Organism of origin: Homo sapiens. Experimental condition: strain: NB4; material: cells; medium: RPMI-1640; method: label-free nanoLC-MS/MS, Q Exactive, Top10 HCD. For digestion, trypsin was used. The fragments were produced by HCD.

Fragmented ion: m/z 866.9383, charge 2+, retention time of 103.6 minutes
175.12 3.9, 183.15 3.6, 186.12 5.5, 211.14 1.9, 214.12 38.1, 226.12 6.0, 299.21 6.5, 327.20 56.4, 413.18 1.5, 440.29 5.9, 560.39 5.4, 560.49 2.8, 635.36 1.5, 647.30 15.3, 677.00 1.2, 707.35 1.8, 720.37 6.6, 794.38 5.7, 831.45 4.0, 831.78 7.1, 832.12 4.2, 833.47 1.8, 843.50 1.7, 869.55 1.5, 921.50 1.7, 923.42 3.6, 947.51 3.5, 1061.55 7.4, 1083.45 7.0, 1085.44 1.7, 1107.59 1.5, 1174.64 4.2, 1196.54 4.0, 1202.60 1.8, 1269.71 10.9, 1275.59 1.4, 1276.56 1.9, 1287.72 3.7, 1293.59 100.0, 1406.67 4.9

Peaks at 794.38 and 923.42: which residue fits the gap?
The gap amounts to 129.04; the matching residue is glutamate (E) at residue mass 129.04.

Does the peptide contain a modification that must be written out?
Yes. Modification entry: carbamylation on the N-terminus, carbamidomethylation on C7 and carbamidomethylation on C12.

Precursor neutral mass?
1731.862 Da = 2 × (m/z − 1.00728).

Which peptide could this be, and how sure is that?
[+43.0058]-GILIPLC[+57.0215]ESGTC[+57.0215]TLR
Probability correct: 0.99
Not ruled out: n/a

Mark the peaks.
y_1 (175.12); y_6 (707.35); y_7 (794.38); y_8 (923.42); y_9 (1083.45); y_10 (1196.54); y_11 (1293.59); y_11^2 (647.30); y_12 (1406.67); b_2 (214.12); b_3 (327.20); b_4 (440.29); y_11-18 (1275.59); y_11-17 (1276.56); a_2 (186.12); a_3 (299.21); internal-IP-28 (183.15); internal-IP (211.14)